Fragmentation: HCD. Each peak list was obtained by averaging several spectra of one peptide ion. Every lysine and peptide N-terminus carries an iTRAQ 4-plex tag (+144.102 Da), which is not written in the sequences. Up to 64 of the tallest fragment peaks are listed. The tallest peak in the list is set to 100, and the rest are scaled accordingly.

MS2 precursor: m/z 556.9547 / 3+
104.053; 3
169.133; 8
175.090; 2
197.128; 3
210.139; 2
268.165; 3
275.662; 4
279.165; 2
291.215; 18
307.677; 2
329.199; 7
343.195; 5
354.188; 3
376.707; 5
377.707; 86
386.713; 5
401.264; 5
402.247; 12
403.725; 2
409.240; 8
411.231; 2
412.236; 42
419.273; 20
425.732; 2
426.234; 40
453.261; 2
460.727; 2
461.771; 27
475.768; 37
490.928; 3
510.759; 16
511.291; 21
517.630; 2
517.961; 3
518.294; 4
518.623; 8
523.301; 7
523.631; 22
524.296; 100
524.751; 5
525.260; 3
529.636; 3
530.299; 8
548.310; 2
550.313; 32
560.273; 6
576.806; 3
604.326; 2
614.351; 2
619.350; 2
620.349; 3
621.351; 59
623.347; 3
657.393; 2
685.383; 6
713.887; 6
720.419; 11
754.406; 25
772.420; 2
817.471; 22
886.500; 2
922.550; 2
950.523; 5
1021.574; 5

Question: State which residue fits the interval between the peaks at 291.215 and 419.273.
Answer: The two peaks differ by 128.058; this matches glutamine (Q), residue mass 128.059.

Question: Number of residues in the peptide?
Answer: Residue count: 13.

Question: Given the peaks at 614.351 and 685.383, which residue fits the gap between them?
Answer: The distance between the peaks is 71.032, which fits the residue mass of alanine (A), 71.037.

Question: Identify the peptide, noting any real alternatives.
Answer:
1) ARGQGAS(ph)PVAMQK (near certain, 99%)

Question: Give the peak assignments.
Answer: 104.053 = M immonium | 169.133 = int(PV-CO) | 197.128 = int(PV) | 210.139 = y2++ | 268.165 = int(PVA) | 275.662 = y3++ | 279.165 = b4++ | 291.215 = y1 | 307.677 = b5++ | 343.195 = b6++ | 377.707 = b7-H3PO4++ | 401.264 = y2-H2O | 402.247 = y2-NH3 | 409.240 = y6++ | 412.236 = b3-NH3 | 419.273 = y2 | 426.234 = b8-H3PO4++ | 475.768 = b9-H3PO4++ | 511.291 = b10-H3PO4++ | 524.296 = parent-H3PO4+++ | 524.751 = b9++ | 525.260 = b9++ iso1 | 550.313 = y3 | 560.273 = b10++ | 576.806 = b11-H3PO4++ | 604.326 = y4-NH3 | 614.351 = b5 | 621.351 = y4 | 657.393 = a6 | 685.383 = b6 | 720.419 = y5 | 754.406 = b7-H3PO4 | 817.471 = y6 | 886.500 = y7-H3PO4 | 950.523 = b9-H3PO4 | 1021.574 = b10-H3PO4

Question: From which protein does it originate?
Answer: Vinculin (Vcl, Q64727), residues 340 to 352.